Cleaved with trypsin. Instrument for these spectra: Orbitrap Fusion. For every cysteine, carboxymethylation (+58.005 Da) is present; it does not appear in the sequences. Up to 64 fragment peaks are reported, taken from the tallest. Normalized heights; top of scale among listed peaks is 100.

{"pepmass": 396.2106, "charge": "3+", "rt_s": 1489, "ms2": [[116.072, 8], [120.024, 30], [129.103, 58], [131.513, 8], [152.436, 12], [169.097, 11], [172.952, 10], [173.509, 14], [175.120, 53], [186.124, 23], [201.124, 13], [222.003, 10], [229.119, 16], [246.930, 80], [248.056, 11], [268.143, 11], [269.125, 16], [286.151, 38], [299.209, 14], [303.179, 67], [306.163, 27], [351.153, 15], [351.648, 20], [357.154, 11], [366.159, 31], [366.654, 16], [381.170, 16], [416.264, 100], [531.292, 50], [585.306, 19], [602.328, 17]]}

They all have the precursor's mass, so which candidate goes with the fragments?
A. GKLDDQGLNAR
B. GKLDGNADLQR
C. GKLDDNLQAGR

B, which is GKLDGNADLQR. How many b and y ions does each candidate match? 3 for A, 8 for B and 4 for C.

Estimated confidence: confident
Fragment annotation: b2-NH3 = 169.10, y1 = 175.12, b2 = 186.12, int. LD-CO = 201.12, int. LD = 229.12, y2-NH3 = 286.15, b3 = 299.21, y2 = 303.18, y3 = 416.26, y4 = 531.29, b6 = 585.31, y5 = 602.33